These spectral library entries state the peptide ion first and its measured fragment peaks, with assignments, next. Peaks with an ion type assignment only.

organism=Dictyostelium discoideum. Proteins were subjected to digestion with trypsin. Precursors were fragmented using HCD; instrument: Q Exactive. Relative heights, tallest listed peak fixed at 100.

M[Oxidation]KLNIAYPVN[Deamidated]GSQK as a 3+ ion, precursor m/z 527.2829
[129.103 28] = y1-H2O
[136.076 100] = Y immonium
[147.113 6] = y1
[362.204 8] = y3
[365.693 12] = y7^2
[419.223 12] = y4
[534.255 41] = y5
[633.318 12] = y6
[687.390 16] = b6
[730.377 40] = y7
Assignment confidence: secure, 98%

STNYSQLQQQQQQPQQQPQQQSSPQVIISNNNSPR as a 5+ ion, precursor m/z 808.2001
[285.119 7] = b3-H2O
[303.131 9] = b3
[325.188 16] = int. PQV
[354.177 27] = int. QQP
[359.204 9] = y3
[385.186 11] = int. QQQ
[438.201 7] = a4
[466.197 11] = b4
[482.238 45] = int. QQQP
[513.240 6] = int. QQQQ
[570.264 4] = y5-NH3
[587.295 12] = y5
[656.303 8] = int. PQQQSS
[663.279 8] = b6-H2O
[669.864 6] = y12^2
[681.284 4] = b6
[684.310 7] = y6-NH3
[701.336 27] = y6
[770.367 10] = y7-H2O
[771.345 9] = y7-NH3
[776.364 4] = b7-H2O
[788.367 100] = y7
[794.369 10] = b7
[884.416 7] = y8-NH3
[901.451 84] = y8
[905.414 6] = b8-NH3
[922.428 7] = b8
[997.502 13] = y18^2
[1014.537 36] = y9
[1050.496 7] = b9
[1113.606 16] = y10
[1338.717 15] = y12
[1434.657 5] = b12
[1562.720 7] = b13
Assignment confidence: secure, 99%